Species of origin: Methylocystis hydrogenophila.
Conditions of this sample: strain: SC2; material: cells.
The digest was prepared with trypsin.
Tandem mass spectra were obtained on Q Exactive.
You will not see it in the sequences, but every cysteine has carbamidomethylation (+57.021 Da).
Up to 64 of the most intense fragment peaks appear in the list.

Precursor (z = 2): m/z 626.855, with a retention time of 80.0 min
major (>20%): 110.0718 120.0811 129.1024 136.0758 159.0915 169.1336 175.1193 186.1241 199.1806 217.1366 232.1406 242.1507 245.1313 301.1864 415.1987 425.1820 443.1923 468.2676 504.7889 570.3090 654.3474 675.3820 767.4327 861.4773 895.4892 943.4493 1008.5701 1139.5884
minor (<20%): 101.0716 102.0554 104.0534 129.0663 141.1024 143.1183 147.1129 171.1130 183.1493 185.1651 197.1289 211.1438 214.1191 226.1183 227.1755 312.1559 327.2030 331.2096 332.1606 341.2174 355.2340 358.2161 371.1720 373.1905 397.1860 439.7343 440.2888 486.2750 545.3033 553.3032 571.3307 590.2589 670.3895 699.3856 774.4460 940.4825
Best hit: IMLQLWHVGR
P(correct): 99%
Share of listed intensity explained: 48%; Neutral mass: 1251.695 Da; Residues the ladder does not order: none
Peak identities: 175.1193 [y1]; 232.1406 [y2]; 331.2096 [y3]; 468.2676 [y4]; 654.3474 [y5]; 767.4327 [y6]; 895.4892 [y7]; 1008.5701 [y8]; 504.7889 [y8^2]; 570.3090 [y9^2]; 245.1313 [b2]; 358.2161 [b3]; 486.2750 [b4]; 439.7343 [y7-17^2]; 217.1366 [a2]; 242.1507 [int(LQ)]; 355.2340 [int(LQL)]; 373.1905 [int(MLQ)]; 101.0716 [imm. Q]; 104.0534 [imm. M]; 110.0718 [imm. H]; 159.0915 [imm. W]